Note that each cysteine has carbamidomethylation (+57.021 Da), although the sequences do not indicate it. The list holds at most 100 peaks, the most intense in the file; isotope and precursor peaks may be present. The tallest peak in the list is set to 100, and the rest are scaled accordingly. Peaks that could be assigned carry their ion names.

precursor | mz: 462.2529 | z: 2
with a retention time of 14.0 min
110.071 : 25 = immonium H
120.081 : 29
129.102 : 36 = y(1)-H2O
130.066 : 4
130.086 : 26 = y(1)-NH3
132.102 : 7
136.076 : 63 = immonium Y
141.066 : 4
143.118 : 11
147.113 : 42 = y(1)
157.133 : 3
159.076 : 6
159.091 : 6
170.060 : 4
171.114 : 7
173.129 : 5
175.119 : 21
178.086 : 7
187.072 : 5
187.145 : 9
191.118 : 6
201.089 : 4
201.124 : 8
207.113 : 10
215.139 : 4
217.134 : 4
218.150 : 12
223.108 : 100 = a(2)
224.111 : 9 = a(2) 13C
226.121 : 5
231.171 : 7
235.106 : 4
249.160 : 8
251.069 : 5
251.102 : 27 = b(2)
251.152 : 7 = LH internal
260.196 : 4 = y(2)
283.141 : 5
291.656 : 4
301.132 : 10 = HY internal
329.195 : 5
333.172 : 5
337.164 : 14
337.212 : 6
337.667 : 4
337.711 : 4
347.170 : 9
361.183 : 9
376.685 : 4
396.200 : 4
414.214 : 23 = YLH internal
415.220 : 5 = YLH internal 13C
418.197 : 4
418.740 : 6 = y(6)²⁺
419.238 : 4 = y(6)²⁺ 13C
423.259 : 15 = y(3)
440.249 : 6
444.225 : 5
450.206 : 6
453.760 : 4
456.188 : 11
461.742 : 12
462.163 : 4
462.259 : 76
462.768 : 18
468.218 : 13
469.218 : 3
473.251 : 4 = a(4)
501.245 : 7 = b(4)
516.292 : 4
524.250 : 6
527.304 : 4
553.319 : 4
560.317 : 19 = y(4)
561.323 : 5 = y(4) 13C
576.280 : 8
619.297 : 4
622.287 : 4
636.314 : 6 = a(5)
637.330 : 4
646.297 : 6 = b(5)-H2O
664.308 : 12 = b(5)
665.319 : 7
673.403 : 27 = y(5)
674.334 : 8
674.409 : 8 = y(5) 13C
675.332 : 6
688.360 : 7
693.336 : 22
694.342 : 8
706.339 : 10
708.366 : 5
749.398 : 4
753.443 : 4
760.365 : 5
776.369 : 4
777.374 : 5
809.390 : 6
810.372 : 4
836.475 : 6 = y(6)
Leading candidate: SYLHYIK
Posterior probability: 99%
Not ruled out: none
Theoretical neutral mass: 922.4913 Da
Precursor mass error: -0.0 ppm
Intensity explained: 46%
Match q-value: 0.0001
From protein: Peptide deformylase (pdf, A0A6A4TCC1)
Organism: Scophthalmus maximus
Observed mass: 922.491 Da
Order not shown by the fragments: none

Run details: The sample was obtained from Scophthalmus maximus. Digest: trypsin. The instrument in this experiment was Q Exactive HF; ions were fragmented by HCD.